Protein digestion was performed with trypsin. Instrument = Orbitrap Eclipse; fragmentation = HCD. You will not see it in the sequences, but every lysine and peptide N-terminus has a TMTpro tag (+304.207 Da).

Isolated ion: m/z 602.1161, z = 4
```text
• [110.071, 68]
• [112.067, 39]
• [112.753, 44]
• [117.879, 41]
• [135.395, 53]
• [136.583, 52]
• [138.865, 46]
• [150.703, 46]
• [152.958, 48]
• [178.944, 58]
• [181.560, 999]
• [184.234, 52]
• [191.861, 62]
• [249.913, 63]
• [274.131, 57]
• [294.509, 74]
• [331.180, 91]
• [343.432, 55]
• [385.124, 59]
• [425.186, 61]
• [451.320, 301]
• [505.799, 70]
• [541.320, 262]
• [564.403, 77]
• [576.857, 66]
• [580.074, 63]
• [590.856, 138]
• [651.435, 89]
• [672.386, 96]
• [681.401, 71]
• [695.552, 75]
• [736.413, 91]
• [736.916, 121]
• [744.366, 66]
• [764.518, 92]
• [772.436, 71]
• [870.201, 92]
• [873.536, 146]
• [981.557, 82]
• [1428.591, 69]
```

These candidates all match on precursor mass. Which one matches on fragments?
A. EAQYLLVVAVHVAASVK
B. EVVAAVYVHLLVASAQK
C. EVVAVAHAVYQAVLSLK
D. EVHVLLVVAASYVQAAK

Choice C (EVVAVAHAVYQAVLSLK).

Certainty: confident, 99%
Explained peaks: 451.320 -> y1, 564.403 -> y2, 651.435 -> y3, 764.518 -> y4, 873.536 -> b6, 505.799 -> b7++, 541.320 -> b8++, 590.856 -> b9++, 672.386 -> b10++, 736.413 -> b11++, 110.071 -> H immonium, 736.916 -> b11++ iso1